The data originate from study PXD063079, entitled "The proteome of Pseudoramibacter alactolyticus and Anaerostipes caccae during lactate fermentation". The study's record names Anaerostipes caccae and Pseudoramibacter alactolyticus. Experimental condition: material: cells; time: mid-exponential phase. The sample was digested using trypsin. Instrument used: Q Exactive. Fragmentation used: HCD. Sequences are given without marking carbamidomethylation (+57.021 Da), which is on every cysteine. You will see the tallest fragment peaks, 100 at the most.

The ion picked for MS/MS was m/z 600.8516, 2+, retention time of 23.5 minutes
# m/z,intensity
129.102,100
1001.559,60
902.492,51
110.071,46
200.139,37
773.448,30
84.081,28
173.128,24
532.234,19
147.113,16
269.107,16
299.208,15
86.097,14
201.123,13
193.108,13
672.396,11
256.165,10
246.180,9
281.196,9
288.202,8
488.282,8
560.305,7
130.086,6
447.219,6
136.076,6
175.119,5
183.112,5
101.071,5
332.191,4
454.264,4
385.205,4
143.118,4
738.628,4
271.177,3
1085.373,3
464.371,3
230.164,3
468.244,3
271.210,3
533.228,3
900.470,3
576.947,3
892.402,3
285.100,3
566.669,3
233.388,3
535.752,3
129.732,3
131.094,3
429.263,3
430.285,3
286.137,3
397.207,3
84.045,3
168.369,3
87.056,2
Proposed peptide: AKVETAIAELR
Est. probability: 99%
Mods: none | Theoretical neutral mass: 1199.6874 Da | Precursor error: +1.0 ppm | Bond coverage: 7 of 10 | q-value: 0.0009 | From protein: Chaperone protein DnaK (dnaK, E6MK02) | Location: 535-545 | Precursor neutral mass: 1199.689 Da
Peak identities:
immonium E-H2O	84.05
immonium K-NH3	84.08
immonium L/I	86.10
y1	175.12
b2-NH3	183.11
b2	200.14
int(AIA)	256.17
y2-NH3	271.18
a3	271.21
b3-H2O	281.20
y2	288.20
b3	299.21
int(AIAE)	385.21
y4	488.28
y6	672.40
y7	773.45
y8	902.49
y9	1001.56